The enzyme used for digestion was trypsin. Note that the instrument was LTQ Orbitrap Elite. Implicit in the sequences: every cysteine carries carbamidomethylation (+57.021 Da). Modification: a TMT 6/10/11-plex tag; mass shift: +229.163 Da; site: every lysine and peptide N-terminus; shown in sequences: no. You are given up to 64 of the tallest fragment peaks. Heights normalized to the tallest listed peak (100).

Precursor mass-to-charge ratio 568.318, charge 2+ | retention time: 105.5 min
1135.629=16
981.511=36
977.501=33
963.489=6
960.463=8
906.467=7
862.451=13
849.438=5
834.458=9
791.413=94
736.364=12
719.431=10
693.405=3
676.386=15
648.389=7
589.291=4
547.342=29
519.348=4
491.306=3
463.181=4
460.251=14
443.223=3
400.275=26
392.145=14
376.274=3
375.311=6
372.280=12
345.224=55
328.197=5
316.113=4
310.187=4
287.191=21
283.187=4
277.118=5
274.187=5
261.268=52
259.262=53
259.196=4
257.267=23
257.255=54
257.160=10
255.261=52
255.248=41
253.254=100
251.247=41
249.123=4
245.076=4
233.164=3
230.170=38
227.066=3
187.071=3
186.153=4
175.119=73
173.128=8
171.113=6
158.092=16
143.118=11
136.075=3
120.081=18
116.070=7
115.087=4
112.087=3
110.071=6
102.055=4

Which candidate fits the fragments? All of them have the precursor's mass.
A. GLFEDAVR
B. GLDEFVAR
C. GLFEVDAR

Candidate A. The b and y ion matches total 13 for A, 7 for B and 9 for C.

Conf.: 0.99
Annotation: 791.413 is b5+; 175.119 is y1+; 345.224 is y3+; 230.170 is whole tag; 547.342 is b3+; 400.275 is b2+; 287.191 is b1+; 120.081 is imm(F); 1135.629 is prec+; 158.092 is y1-NH3+; 676.386 is b4+; 460.251 is y4+; 392.145 is int. FED; 862.451 is b6+; 736.364 is y6+; 372.280 is a2+; 257.160 is y2-NH3+; 834.458 is a6+; 648.389 is a4+; 274.187 is y2+; 328.197 is y3-NH3+; 849.438 is y7+; 519.348 is a3+; 316.113 is int. EDA; 259.196 is a1+; 589.291 is y5+; 102.055 is imm(E); 463.181 is int. FEDA; 112.087 is imm(R-NH3); 443.223 is y4-NH3+